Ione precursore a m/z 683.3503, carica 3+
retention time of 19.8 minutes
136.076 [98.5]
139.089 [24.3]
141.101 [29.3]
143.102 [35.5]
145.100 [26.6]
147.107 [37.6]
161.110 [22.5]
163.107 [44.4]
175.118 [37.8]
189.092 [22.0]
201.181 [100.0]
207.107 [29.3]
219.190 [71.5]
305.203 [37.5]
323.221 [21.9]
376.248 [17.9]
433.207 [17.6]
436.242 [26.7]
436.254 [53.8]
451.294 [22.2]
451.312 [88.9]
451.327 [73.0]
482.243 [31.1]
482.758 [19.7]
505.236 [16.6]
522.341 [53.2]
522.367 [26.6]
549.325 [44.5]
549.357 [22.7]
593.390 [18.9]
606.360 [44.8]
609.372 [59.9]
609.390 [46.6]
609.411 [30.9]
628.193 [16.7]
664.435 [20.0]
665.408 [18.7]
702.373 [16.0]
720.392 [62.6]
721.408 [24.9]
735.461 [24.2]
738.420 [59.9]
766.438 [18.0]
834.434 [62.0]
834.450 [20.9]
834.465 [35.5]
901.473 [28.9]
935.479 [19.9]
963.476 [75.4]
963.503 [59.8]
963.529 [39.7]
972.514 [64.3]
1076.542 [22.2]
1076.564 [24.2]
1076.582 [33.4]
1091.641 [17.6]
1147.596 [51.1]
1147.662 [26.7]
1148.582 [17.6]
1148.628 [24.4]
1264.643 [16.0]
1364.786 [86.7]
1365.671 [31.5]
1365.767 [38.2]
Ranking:
  [iTRAQ8plex]-MLGNNEIAYESAK[iTRAQ8plex] (99%)
Mods: an iTRAQ 8-plex tag on the N-terminus and an iTRAQ 8-plex tag on K13; Formula: C75[13C]14H146N22[15N]2O28S; Calculated mass: 2047.0869 Da; Precursor error: -28.2 ppm; Bonds covered: 12 of 12; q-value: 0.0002; Neutral mass: 2047.029 Da; Residues whose order the peaks leave open: none
Ions assigned: Y immonium 136.076; y1 451.312; b6 963.476; y6 972.514; b4 720.392; y4 738.420; b1 436.254; b8 1147.596; y3 609.390; b3 606.360; b2 549.325; y3²⁺ 305.203; y5 901.473; y2 522.367; y4-NH3 721.408; b7 1076.564; b5 834.450; a6 935.479; b8 iso1 1148.582; b4-H2O 702.373

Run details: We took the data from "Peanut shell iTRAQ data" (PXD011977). The sample was prepared from Arachis hypogaea. The sample: run type: fraction series; material: shell; extract: high-pH reversed-phase peptide fraction; itraq channels: mixed treatment conditions. Proteolysis: trypsin. Mass spectrometer used: TripleTOF 5600.